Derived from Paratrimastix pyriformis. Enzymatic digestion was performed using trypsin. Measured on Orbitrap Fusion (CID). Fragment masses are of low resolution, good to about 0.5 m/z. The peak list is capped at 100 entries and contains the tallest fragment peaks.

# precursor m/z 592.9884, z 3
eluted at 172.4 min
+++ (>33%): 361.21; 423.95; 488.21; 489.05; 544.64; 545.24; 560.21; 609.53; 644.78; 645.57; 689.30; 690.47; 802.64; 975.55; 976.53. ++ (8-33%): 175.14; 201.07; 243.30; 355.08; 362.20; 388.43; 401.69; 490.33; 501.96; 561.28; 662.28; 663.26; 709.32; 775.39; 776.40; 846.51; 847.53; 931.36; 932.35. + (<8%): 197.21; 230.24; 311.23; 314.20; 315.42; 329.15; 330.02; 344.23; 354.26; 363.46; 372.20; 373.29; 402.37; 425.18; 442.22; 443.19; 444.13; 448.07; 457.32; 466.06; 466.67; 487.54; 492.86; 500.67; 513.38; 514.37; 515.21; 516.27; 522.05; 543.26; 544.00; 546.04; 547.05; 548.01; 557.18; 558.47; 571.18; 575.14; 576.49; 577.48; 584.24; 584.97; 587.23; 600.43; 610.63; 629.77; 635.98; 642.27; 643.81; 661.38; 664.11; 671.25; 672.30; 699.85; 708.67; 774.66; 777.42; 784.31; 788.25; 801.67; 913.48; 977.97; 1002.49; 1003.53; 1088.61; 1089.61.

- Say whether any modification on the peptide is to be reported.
  Yes. Reportable: a TMT 6/10/11-plex tag on the N-terminus.

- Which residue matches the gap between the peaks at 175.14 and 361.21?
  Observed 186.07, residue mass 186.08, matched to tryptophan (W).

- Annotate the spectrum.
  175.14 y1, 329.15 b1, 344.23 y2-17, 361.21 y2, 362.20 y2 M+1, 388.43 b5^2+, 401.69 y6^2+, 423.95 b6^2+, 444.13 b2, 488.21 b7^2+, 489.05 y3, 501.96 y8^2+, 543.26 y4-17, 544.64 b8^2+, 558.47 y9^2+, 560.21 y4, 561.28 y4 M+1, 609.53 b9^2+, 644.78 b10^2+, 662.28 b4, 663.26 b4 M+1, 671.25 y5-18, 672.30 y5-17, 689.30 y5, 690.47 y5 M+1, 709.32 b11^2+, 775.39 b5, 846.51 b6, 847.53 b6 M+1, 931.36 y7, 975.55 b7, 1002.49 y8, 1003.53 y8 M+1, 1088.61 b8

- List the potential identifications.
  (+229.16)-VDAFLAELEAQWR
Assignment confidence: firm, 99%

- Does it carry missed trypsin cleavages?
  None present.

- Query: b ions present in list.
  b1, b2, b4, b5, b6, b7, b8, b9, b10 and b11.

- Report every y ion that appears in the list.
  y1, y2, y3, y4, y5, y6, y7, y8 and y9.

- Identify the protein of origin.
  Phosphomannomutase (PAPYR_8123, A0ABQ8UBI2), residues 577 to 589.